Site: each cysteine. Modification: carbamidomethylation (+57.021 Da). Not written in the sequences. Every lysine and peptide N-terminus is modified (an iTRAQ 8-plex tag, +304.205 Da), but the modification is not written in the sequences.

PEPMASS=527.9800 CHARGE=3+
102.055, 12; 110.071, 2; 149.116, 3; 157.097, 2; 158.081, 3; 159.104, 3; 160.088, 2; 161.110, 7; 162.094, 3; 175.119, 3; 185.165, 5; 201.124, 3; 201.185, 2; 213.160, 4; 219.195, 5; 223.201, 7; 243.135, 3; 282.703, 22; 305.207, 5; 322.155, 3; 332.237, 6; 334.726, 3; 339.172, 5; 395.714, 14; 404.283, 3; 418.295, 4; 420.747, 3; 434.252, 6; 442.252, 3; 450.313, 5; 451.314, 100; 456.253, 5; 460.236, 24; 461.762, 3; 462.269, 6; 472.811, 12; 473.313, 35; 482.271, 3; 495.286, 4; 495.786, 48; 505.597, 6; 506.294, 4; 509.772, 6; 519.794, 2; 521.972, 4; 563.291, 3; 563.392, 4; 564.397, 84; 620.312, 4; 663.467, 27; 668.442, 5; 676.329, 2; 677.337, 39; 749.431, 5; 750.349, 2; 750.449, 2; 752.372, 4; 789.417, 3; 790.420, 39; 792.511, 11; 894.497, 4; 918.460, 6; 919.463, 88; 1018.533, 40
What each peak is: y1 451.31, y2 564.40, y2++ 282.70, y3 663.47, y3++ 332.24, y4 792.51, b1 434.25, b2 563.29, b3 620.31, b4 677.34, b5 790.42, b6 919.46, b7 1018.53, p-H2O+++ 521.97, internal-VI-CO 185.17, internal-VI 213.16, Imm-E 102.06
Hits:
  EEGGLEVIK, very strong, 99%
Modified residues: only the fixed ones
Theoretical neutral mass: 1580.9235 Da
Error: -3.4 ppm
Matched intensity: 63%
Bonds covered: 8 of 8
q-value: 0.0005
From protein: Glutamine synthetase (PTTT1_LOCUS15412, A0A8J9X178)
Species: Phaeodactylum tricornutum
Neutral mass: 1580.918 Da
Residues the ladder does not order: none

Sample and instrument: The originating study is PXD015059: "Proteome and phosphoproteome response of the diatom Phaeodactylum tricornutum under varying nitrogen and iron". Sample origin: Phaeodactylum tricornutum. Sample conditions: material: cells. Digestion of the proteins employed trypsin. The peptides were measured on LTQ Orbitrap Velos.